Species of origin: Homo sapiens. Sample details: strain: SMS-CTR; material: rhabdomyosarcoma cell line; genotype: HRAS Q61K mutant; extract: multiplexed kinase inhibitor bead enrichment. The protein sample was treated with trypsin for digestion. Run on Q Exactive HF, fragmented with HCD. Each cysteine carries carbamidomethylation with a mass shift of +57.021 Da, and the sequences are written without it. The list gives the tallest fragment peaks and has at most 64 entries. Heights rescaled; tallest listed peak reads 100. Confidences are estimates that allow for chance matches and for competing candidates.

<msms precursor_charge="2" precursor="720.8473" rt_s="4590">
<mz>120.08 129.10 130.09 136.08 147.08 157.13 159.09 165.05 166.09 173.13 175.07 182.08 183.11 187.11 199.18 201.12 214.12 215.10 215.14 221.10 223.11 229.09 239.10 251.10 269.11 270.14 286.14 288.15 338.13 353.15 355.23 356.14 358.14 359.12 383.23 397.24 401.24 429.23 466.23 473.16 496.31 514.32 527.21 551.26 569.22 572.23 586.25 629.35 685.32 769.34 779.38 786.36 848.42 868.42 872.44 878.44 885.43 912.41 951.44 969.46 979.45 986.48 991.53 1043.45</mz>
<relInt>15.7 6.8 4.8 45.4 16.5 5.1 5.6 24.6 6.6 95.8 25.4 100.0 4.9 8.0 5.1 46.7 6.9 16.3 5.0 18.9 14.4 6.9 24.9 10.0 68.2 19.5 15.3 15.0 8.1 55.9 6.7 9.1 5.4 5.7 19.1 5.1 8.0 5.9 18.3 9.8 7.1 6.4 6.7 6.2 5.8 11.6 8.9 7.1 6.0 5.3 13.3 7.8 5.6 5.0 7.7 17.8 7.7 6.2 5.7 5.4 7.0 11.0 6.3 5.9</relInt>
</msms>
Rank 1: TVSLLDENNVSSY 99%
Modified residues: none; Molecular formula: C61H97N15O25; Calculated mass: 1439.6780 Da; Cleavages seen: 10 of 12; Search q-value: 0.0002; Taxon: Homo sapiens; Neutral mass: 1439.680 Da; Specificity: one end was not made by the enzyme; Order taken from the database: T1-V2, E7-N8
Ions assigned:
m/z 136.08: imm(Y)
m/z 147.08: internal-SS-CO
m/z 173.13: a2+
m/z 175.07: internal-SS
m/z 182.08: y1+
m/z 183.11: b2-H2O+
m/z 187.11: internal-VS
m/z 201.12: b2+
m/z 214.12: internal-NV
m/z 229.09: internal-NN
m/z 251.10: y2-H2O+
m/z 269.11: y2+
m/z 270.14: b3-H2O+
m/z 288.15: b3+
m/z 338.13: y3-H2O+
m/z 356.14: y3+
m/z 358.14: internal-ENN
m/z 359.12: internal-DEN
m/z 383.23: b4-H2O+
m/z 401.24: b4+
m/z 429.23: internal-SLLD
m/z 473.16: internal-DENN
m/z 496.31: b5-H2O+
m/z 514.32: b5+
m/z 629.35: b6+
m/z 872.44: b8+
m/z 986.48: b9+